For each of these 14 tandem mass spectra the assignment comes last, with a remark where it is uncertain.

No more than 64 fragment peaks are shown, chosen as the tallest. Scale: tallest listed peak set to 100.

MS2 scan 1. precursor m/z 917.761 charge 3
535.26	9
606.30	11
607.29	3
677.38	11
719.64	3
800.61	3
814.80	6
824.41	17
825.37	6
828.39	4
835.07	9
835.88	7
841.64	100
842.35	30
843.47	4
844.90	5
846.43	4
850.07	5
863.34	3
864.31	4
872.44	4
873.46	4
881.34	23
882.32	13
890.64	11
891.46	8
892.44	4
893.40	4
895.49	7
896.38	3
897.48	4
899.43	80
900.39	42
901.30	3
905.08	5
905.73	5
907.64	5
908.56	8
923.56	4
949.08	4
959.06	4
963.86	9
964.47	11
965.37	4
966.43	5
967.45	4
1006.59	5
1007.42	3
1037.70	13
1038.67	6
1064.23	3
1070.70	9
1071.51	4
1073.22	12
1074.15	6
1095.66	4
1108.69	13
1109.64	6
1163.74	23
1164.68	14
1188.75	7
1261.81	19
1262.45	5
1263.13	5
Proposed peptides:
1. DLPVWQDEVAC(cam)RGEEAAFAAC(cam)SLR isolated at M+1 | 99%
Modified residues: carbamidomethylation on C11 and carbamidomethylation on C21 | Theoretical neutral mass: 2749.2588 Da | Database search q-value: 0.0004 | From protein: SRCR domain-containing protein (CHLRE_01g042300v5, A0A2K3E7I0) | Neutral mass: 2750.261 Da (M+1 peak) | Order taken from the database: D1-L2, P3-V4, E8-V9, A10-E14, E15-A16, S22-R24
Fragment matches: y22+++ = 841.64 | y20++ = 1163.74 | y22++ = 1261.81 | y7 = 824.41 | b18++ = 1037.70 | b20++ = 1108.69 | b19++ = 1073.22 | y5 = 606.30 | y6 = 677.38 | y4 = 535.26 | b17++ = 963.86 | y19++ = 1070.70 | y15++ = 835.07 | b21++ = 1188.75 | y8 = 895.49 | y7 isotope = 825.37 | y18++ = 1006.59 | y10 = 1095.66 | y17++ = 949.08 | b14++ = 828.39 | y5 isotope = 607.29 | y8 isotope = 896.38

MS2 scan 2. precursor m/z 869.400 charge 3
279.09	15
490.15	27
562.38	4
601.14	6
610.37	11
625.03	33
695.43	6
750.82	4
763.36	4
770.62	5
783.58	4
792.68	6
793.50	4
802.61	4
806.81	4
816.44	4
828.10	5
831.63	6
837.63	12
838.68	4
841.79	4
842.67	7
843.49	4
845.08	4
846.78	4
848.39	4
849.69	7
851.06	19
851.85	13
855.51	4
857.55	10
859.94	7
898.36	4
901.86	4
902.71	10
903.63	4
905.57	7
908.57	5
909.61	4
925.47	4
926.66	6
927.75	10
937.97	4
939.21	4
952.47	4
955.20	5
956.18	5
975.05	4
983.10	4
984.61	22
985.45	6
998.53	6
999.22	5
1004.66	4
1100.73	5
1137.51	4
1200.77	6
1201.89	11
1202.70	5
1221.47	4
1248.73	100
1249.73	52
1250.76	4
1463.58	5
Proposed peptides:
1. LMSSDAQMFEVDEDVAFQSQTVK isolated at M+1 | 60%
Neutral mass: 2605.178 Da (M+1 peak)
Fragment matches: y7 = 837.63 | y8 = 908.57 | y7 isotope = 838.68 | y5 = 562.38 | y20++ = 1137.51

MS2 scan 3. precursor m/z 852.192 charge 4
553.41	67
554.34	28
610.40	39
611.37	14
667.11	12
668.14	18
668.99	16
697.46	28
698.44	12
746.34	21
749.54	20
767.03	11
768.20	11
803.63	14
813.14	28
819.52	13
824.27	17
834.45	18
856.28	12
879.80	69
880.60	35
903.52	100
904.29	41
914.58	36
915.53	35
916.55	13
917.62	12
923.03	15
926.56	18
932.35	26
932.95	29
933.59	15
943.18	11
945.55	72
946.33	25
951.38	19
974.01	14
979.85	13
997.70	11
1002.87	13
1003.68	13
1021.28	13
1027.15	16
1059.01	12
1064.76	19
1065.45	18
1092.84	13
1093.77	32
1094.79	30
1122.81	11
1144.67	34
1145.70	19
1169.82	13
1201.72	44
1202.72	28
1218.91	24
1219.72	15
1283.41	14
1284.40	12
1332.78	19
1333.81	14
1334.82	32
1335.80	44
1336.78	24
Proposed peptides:
1. VLLAAAVAQHDPDVDN(deam)GAAAAATHGVEAASGPAPLR isolated at M+1 | 55%
2. VLLAAAVAQHDPDVDNGAAAAATHGVEAASGPAPLR isolated at M+2 | 25%
Deamidation and a 13C precursor both add about 1 Da.
From protein: Uncharacterized protein (CHLRE_12g498150v5, A0A2K3D3E8) | Neutral mass: 3404.739 Da (M+1 peak)
Fragment matches for the leading candidate: b29+++ = 903.52 | y21++ = 945.55 | b18++ or b28+++ = 879.80 | y5 = 553.41 | y6 = 610.40 | y7 = 697.46 | y5 isotope = 554.34 | y18++ = 824.27 | y6 isotope = 611.37 | b25++ = 1169.82 | b9-H2O = 819.52 | y7 isotope = 698.44

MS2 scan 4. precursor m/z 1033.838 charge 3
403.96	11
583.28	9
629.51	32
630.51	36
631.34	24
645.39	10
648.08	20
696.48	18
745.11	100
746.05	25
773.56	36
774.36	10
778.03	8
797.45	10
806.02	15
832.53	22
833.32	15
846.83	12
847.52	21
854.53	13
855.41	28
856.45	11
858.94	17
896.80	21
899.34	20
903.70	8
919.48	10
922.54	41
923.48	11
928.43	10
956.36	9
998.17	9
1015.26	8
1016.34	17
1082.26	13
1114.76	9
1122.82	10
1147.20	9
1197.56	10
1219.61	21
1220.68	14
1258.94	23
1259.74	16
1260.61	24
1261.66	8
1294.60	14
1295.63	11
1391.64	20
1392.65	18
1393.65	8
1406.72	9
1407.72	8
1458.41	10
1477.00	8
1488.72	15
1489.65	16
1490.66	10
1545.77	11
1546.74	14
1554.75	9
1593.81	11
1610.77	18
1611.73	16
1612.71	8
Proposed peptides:
1. QAHFVPNAAGGGTVVM(ox)GPPPPGSTPADEGPAAK isolated at M+1 | 85%
Modified residues: oxidation on M16 | Theoretical neutral mass: 3097.4927 Da | From protein: Uncharacterized protein (CHLRE_03g162150v5, A0A2K3DWH3) | Neutral mass: 3098.492 Da (M+1 peak) | Order taken from the database: Q1-V5, P6-A9, G10-V14, P21-S23, P25-K33
Fragment matches: y16++ = 745.11 | y17++ = 773.56 | y9 = 855.41 | y28++ = 1258.94 | y19++ = 896.80 | y15 = 1391.64 | y14++ = 648.08 | y15++ = 696.48 | y15 isotope = 1392.65 | b17 = 1610.77 | b17 isotope = 1611.73 | y16 isotope = 1489.65 | b17++ = 806.02 | y16 = 1488.72 | y14 = 1294.60 | b18++ = 854.53 | y24++ = 1082.26 | y18++ = 846.83 | y9 isotope = 856.45 | y17 = 1545.77 | y14 isotope = 1295.63 | b24++ = 1122.82 | y13 = 1197.56 | b9-NH3 = 919.48 | b5 = 583.28 | b15 = 1406.72 | y10 = 956.36 | b32++ or y32-H2O++ = 1477.00 | b15 isotope = 1407.72

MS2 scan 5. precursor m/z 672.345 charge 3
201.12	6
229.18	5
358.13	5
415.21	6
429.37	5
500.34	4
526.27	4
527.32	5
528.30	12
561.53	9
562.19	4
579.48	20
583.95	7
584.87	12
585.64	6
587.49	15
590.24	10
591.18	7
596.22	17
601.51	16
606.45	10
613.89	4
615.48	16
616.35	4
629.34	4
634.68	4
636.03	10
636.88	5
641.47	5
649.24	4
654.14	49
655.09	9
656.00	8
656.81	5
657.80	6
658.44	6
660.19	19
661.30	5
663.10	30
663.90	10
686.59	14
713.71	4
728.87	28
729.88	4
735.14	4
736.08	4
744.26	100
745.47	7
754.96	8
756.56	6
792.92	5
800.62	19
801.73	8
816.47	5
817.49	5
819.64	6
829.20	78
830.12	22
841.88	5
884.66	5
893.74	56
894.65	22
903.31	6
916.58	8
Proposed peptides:
1. DLEGIDTSNIITEGAGRPR isolated at M+1 | 85%
Modified residues: none | Theoretical neutral mass: 2013.0127 Da | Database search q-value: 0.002 | From protein: DEK-C domain-containing protein (CHLRE_12g539750v5, A0A2K3D6Z9) | Neutral mass: 2014.013 Da (M+1 peak) | Order taken from the database: D1-L2, S8-R19
Fragment matches: b7 or y14++ = 744.26 | y16++ = 829.20 | y17++ = 893.74 | y15++ = 800.62 | y17+++ or y6-NH3 = 596.22 | y13++ = 686.59 | b5 = 528.30 | y12++ = 636.03 | a2 = 201.12 | b4 = 415.21 | b2 = 229.18 | b3 = 358.13

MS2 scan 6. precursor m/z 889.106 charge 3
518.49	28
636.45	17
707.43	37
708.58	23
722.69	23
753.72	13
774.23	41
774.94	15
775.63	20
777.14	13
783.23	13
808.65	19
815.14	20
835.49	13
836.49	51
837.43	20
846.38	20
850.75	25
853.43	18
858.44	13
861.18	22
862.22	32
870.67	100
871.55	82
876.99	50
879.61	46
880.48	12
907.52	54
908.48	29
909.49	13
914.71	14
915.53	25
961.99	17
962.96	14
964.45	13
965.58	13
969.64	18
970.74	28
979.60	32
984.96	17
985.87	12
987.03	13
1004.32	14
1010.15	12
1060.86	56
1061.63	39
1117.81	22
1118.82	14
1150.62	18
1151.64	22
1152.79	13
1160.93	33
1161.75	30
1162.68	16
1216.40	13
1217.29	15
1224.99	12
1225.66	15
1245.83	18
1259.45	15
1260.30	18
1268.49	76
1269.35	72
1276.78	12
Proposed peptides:
1. KSQSLYQEFTSTLDKAEATTC(cam)VR isolated at M+2 | 85%
2. KSQSLYQ(deam)EFTSTLDKAEATTC(cam)VR isolated at M+1 | 10%
Deamidation and a 13C precursor both add about 1 Da.
Modified residues: carbamidomethylation on C21 | Theoretical neutral mass: 2662.2908 Da | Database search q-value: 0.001 | From protein: MI domain-containing protein (CHLRE_12g529950v5, A0A2K3D4R1) | Neutral mass: 2664.296 Da (M+2 peak) | Order taken from the database: S4-L5, Y6-Q7, T10-L13, E17-A18, T19-R23
Fragment matches for the leading candidate: y22++ = 1268.49 | y18++ = 1060.86 | y8 = 907.52 | y7 = 836.49 | y20+++ = 774.23 | y6 or b6 = 707.43 | y20++ = 1160.93 | y8 isotope = 908.48 | y15++ = 850.75 | y7 isotope = 837.43 | b14++ = 815.14 | y10 = 1150.62 | y5 = 636.45 | b16++ = 914.71 | b8 = 964.45 | b7 = 835.49 | y14++ = 777.14 | y21++ = 1224.99

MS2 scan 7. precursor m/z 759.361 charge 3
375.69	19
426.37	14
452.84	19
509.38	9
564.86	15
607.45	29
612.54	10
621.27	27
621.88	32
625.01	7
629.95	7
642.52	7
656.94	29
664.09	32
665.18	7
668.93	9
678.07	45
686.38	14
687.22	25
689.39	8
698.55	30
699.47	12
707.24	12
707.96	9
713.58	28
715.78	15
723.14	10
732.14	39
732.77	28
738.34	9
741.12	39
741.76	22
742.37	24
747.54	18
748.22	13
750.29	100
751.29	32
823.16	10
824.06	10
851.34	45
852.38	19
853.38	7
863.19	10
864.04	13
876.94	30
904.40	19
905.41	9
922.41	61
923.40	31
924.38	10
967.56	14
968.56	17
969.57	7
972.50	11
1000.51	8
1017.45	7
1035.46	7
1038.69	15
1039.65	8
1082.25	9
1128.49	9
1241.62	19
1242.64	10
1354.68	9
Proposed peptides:
1. ISGGFM(ox)EFDKLIATPDMM(diox)PK | 65%
2. ISGGFM(ox)EFDKLIATPDM(diox)MPK | 20%
Localization is not certain.
From protein: Ribosomal protein (CHLRE_02g088900v5, A8I8Z4) | Neutral mass: 2275.061 Da
Fragment matches for the leading candidate: y6 = 750.29 | y8 = 922.41 | y7 = 851.34 | b12++ = 678.07 | y6 isotope = 751.29 | y8 isotope = 923.40 | b13++ = 713.58 | b11++ = 621.27 | y7 isotope = 852.38 | y8-H2O = 904.40 | y6++ = 375.69 | b11 = 1241.62 | y18++ = 1038.69 | b10++ = 564.86 | y7++ or y11+++ = 426.37 | y16-H2O++ or a9 = 972.50 | b11 isotope = 1242.64 | b11-H2O++ = 612.54 | b7 = 738.34 | b10 = 1128.49 | b12 = 1354.68 | y19++ = 1082.25 | b12-H2O++ = 668.93 | y8-H2O isotope = 905.41 | b9 = 1000.51 | y11-H2O++ = 629.95 | y9 = 1035.46

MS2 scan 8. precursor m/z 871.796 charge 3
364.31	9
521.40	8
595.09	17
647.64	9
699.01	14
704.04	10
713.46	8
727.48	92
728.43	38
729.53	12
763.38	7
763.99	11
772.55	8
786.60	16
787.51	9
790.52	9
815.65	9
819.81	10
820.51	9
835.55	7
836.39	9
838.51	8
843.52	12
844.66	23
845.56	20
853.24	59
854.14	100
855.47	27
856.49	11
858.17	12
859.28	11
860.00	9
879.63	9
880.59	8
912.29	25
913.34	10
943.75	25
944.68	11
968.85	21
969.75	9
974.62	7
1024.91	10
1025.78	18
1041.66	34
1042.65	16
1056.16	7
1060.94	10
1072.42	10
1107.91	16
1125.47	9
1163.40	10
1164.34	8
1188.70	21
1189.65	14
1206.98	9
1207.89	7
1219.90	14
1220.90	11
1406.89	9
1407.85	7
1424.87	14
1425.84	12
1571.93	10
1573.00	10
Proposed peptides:
1. EAYEALLAIIHSLFGEQPQDVLR isolated at M+1 | 98%
Modified residues: none | Theoretical neutral mass: 2611.3646 Da | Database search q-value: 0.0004 | From protein: Uncharacterized protein (CHLRE_17g744147v5, A0A2K3CS00) | Neutral mass: 2612.366 Da (M+1 peak) | Order taken from the database: E1-A2, A5-L6, A8-I9, H11-L13, G15-E16, P18-Q19, D20-V21
Fragment matches: y6 = 727.48 | y6 isotope = 728.43 | y9 = 1041.66 | y7 = 855.47 | b17++ = 943.75 | y16++ = 912.29 | y17++ = 968.85 | y10 = 1188.70 | y10++ = 595.09 | b14++ = 786.60 | y9 isotope = 1042.65 | b13 = 1424.87 | y10 isotope = 1189.65 | b22++ = 1219.90 | b13 isotope = 1425.84 | b8-H2O = 843.52 | y7 isotope = 856.49 | b21++ = 1163.40 | b14 isotope = 1573.00 | b13-H2O++ = 704.04 | y19++ = 1060.94 | b14 = 1571.93 | y21++ = 1206.98 | b12-H2O++ = 647.64 | b3 or y6++ = 364.31 | b7 = 790.52 | b16++ = 879.63 | y20++ = 1125.47 | y9++ = 521.40 | b7-H2O = 772.55 | y7-NH3 = 838.51 | b9 = 974.62 | y13++ = 763.38 | b19++ = 1056.16

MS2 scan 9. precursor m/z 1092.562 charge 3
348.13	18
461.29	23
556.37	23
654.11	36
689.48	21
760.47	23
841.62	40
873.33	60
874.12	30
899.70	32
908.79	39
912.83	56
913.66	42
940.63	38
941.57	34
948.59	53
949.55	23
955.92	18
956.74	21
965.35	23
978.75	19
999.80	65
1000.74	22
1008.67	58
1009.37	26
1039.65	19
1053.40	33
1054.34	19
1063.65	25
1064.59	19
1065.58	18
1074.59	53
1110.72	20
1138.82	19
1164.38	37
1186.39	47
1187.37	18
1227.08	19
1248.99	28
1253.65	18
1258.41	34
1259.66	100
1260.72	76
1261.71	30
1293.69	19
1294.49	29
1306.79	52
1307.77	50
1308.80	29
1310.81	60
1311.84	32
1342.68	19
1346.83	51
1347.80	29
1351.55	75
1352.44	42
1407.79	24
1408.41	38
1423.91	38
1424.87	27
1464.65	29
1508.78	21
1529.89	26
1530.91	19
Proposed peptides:
1. TLIDIVNEGTLC(cam)TVGPN(deam)GLPVGLPVTFSM(ox)DK isolated at M+1 | 80%
Neutral mass: 3274.664 Da (M+1 peak)
Fragment matches: y17++ = 873.33 | y25++ = 1310.81 | y12 = 1306.79 | y12 isotope = 1307.77 | y8 = 940.63 | y12++ = 654.11 | y9 or y20++ = 1053.40 | b14 = 1529.89 | y27-H2O++ = 1407.79 | b5 = 556.37 | b10-NH3 = 1039.65 | y24++ = 1253.65

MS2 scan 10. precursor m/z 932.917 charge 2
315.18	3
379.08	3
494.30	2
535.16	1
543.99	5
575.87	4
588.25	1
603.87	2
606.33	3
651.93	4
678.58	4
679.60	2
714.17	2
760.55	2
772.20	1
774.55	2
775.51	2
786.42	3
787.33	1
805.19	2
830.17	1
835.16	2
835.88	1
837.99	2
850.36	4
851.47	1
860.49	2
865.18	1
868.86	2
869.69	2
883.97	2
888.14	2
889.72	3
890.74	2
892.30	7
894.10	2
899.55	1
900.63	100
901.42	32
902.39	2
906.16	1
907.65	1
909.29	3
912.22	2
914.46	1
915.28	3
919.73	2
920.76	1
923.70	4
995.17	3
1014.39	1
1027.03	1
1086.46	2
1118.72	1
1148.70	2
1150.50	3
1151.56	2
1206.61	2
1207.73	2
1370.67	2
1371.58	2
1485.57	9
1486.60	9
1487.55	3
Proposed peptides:
1. AAAAAAATDANDRAEDM(ox)GR isolated at M+1 | 60%
Neutral mass: 1863.819 Da (M+1 peak)
Fragment matches: b16 = 1485.57 | b16 isotope = 1486.60 | y10++ = 575.87 | y7 = 850.36 | y3 = 379.08 | y10 = 1150.50 | b9 = 714.17 | b15 = 1370.67 | y10 isotope = 1151.56 | b15 isotope = 1371.58 | y7 isotope = 851.47

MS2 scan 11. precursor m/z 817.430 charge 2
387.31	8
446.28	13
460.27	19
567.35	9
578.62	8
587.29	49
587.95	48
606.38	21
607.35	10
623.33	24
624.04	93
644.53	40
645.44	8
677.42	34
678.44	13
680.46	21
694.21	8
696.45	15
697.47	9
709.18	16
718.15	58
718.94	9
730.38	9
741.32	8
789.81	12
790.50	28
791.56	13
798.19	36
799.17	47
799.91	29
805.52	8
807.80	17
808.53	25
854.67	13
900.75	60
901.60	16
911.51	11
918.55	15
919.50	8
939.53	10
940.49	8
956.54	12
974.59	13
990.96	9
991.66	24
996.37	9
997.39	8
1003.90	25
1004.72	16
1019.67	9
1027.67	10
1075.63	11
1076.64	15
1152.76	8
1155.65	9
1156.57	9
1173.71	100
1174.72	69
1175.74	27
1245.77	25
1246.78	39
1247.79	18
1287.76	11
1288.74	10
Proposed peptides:
1. VVFNPGTQIAC(cam)SLAR isolated at M+1 | 99%
Modified residues: carbamidomethylation on C11 | Theoretical neutral mass: 1631.8454 Da | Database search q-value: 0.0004 | From protein: Glycoside-hydrolase family GH114 TIM-barrel domain-containing protein (CHLRE_06g307650v5, A0A2K3DRG0) | Neutral mass: 1632.845 Da (M+1 peak) | Order taken from the database: S12-R15
Fragment matches: y11 = 1173.71 | y11 isotope = 1174.72 | y13++ = 718.15 | y11++ = 587.29 | y12++ = 644.53 | y6 = 677.42 | y7 = 790.50 | y5 = 606.38 | b4 = 460.27 | y8 = 918.55 | y10 = 1076.64 | y4 = 446.28 | y6 isotope = 678.44 | y7 isotope = 791.56 | b9 = 956.54 | y12 = 1287.76 | y12 isotope = 1288.74 | b9-NH3 = 939.53 | b10 = 1027.67 | y5 isotope = 607.35 | y9 = 1019.67 | y11-H2O = 1155.65 | b9-NH3 isotope = 940.49 | y8 isotope = 919.50

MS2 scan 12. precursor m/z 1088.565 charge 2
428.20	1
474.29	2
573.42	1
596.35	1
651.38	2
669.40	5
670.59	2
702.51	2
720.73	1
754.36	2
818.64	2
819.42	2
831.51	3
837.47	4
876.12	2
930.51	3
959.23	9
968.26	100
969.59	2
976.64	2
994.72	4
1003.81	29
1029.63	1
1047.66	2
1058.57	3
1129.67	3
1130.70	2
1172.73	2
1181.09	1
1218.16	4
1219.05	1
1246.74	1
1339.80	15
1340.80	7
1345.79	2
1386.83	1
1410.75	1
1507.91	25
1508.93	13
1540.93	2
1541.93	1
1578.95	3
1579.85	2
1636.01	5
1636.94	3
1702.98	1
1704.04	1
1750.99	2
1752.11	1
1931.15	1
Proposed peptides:
1. AVAPSN(deam)GAPAPLAQVEEVDIAR | 95%
Modified residues: deamidation on N6 | Theoretical neutral mass: 2175.1172 Da | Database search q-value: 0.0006 | From protein: Low-CO2 inducible protein LCIC (LciC, Q75NZ1) | Neutral mass: 2175.115 Da | Order taken from the database: A1-V2, P4-S5, P9-A10, P11-L12, D19-R22
Fragment matches: y19++ = 968.26 | y20++ = 1003.81 | y14 = 1507.91 | y12 = 1339.80 | y14 isotope = 1508.93 | y19-H2O++ = 959.23 | y12 isotope = 1340.80 | b8 = 669.40 | y16 = 1636.01 | y20-H2O++ = 994.72 | b10 = 837.47 | y10 = 1129.67 | y8 = 930.51 | y9 = 1058.57 | y7 = 831.51 | y15 = 1578.95 | y16 isotope = 1636.94 | y17++ = 876.12 | y4 = 474.29 | y16++ = 818.64 | b8-H2O = 651.38 | b12 = 1047.66 | y17 = 1750.99 | y10 isotope = 1130.70 | b8 isotope = 670.59 | b15 = 1345.79 | y15 isotope = 1579.85 | b18 = 1702.98 | b14 = 1246.74 | b18 isotope = 1704.04 | y5 = 573.42 | y17 isotope = 1752.11 | b12-H2O = 1029.63

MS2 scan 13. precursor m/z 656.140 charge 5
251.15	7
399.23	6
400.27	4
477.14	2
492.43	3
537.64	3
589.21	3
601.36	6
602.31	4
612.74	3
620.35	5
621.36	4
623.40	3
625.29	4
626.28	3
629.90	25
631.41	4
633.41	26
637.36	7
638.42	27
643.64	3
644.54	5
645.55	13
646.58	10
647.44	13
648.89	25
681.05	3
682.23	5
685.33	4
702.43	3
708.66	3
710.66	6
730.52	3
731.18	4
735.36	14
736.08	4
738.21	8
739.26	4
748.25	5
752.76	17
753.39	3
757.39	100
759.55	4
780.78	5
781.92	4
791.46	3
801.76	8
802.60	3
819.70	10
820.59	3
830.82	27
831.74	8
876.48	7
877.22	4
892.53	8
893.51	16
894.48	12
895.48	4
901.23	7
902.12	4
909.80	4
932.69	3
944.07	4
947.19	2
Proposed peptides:
1. LHSVLVHSGGVHGGHYYAYIRPDGQQWLK isolated at M+2 | 98%
Modified residues: none | Theoretical neutral mass: 3273.6584 Da | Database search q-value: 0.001 | From protein: ubiquitinyl hydrolase 1 (CHLRE_07g336200v5, A0A2K3DKA3) | Neutral mass: 3275.664 Da (M+2 peak) | Order taken from the database: L1-H2, S3-H7, S8-D23, G24-K29
Fragment matches: y19-H2O+++ = 757.39 | y22+++ = 830.82 | b16++ or y13++ = 819.70 | b2 = 251.15 | y6 = 759.55 | b6-H2O = 631.41

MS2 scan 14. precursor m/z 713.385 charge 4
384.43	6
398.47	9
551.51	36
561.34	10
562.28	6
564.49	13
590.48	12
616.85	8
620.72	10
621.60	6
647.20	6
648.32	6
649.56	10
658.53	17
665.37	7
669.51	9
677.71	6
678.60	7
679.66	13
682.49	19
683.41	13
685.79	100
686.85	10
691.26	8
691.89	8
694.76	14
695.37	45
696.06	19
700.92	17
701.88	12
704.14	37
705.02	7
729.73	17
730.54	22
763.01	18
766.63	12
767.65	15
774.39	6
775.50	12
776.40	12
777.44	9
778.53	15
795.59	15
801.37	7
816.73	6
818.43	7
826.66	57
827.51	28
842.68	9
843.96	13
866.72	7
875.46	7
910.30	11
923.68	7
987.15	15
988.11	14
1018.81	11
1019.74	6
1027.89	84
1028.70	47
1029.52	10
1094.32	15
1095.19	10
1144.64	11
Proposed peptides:
1. INLINNIPASFPTVSDGISIHYHGLR isolated at M+2 | 70%
Neutral mass: 2849.511 Da (M+2 peak)
Fragment matches: y19+++ = 685.79 | y19++ = 1027.89 | y15++ = 826.66 | y15+++ = 551.51 | b6 = 682.49 | b7 = 795.59 | b8-NH3 = 875.46 | b6-NH3 = 665.37

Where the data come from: Biological source: Chlamydomonas reinhardtii. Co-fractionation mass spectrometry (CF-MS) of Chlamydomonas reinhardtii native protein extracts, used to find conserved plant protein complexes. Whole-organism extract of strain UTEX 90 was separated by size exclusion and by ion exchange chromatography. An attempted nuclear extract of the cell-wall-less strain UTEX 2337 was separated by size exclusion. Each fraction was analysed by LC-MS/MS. Protease: trypsin. Low-resolution MS/MS; allow 0.5 m/z on fragment masses.